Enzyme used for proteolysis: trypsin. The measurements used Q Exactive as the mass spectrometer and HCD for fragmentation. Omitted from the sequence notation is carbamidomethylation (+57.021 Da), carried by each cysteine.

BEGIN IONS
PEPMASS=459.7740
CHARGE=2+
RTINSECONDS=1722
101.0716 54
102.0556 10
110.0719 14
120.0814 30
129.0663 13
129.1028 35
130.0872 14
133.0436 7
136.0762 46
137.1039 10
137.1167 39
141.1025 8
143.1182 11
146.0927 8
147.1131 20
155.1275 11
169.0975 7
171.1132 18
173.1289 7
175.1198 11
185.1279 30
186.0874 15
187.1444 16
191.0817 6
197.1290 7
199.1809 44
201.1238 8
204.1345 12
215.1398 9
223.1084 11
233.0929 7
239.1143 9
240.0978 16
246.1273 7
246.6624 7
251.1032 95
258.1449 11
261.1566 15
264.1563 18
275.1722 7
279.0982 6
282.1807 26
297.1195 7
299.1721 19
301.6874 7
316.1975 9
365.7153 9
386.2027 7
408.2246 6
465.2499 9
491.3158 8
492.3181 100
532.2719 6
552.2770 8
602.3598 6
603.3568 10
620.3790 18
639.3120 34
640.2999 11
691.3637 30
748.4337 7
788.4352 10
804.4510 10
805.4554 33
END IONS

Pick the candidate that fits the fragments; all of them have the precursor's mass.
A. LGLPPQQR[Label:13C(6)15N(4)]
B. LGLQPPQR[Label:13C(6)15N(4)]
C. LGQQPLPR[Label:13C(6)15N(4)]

C, sequence LGQQPLPR[Label:13C(6)15N(4)].

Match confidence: confident, 99%
Assigned peaks: 101.0716 Imm-Q | 143.1182 a2 | 171.1132 b2 | 185.1279 y1 | 246.6624 y4++ | 282.1807 y2 | 299.1721 b3 | 492.3181 y4 | 620.3790 y5 | 748.4337 y6 | 788.4352 y7-NH3 | 805.4554 y7